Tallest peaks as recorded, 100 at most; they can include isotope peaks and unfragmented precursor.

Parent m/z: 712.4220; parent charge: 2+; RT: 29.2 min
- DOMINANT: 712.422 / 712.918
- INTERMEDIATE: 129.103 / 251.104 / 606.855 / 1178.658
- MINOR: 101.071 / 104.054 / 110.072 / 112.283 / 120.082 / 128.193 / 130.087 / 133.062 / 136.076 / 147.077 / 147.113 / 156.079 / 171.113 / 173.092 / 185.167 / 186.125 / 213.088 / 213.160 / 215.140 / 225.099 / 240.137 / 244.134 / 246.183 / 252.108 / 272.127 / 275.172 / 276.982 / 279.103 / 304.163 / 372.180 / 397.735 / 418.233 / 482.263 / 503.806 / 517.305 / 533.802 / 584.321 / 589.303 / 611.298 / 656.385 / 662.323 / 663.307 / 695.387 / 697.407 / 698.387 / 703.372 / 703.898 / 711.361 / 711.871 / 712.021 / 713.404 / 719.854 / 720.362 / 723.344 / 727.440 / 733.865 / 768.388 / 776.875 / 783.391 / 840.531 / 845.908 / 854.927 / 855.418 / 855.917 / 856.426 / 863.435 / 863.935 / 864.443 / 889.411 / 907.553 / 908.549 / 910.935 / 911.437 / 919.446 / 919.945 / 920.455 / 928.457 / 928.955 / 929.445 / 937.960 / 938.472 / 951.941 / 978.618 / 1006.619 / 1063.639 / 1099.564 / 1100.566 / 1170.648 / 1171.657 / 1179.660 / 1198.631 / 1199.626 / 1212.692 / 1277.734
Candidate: NVRVDIPLVGDVK
Probability correct: 99%
Precursor error: +7.0 ppm; Matched intensity: 58%; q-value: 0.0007; Order not fixed by the main ion series: N1-D5
Peak annotations: 147.113 y1 +K | 246.183 y2 +V | 418.233 y4 +GD | 517.305 y5 +V | 727.440 y7 +PL | 840.531 y8 +I | 584.321 b5 | 697.407 b6 +I | 397.735 b7(2+) +P | 907.553 b8 +L | 1006.619 b9 +V | 503.806 b9(2+) | 1063.639 b10 +G | 1178.658 b11 +D | 1277.734 b12 +V | 129.103 y1-18 | 130.087 y1-17 | 186.125 a2 | 978.618 a9 | 703.898 prec-17(2+) | 712.422 prec(2+) | 272.127 int(VGD) | 482.263 int(PLVGD) | 712.918 prec(2+) 13C | 908.549 b8 13C | 1179.660 b11 13C

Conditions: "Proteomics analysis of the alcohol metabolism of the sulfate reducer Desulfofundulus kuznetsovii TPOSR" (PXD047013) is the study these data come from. Biological source: Desulfofundulus sp. TPOSR. For digestion, trypsin was used. The instrument was Orbitrap Exploris 480, and the fragmentation method was HCD.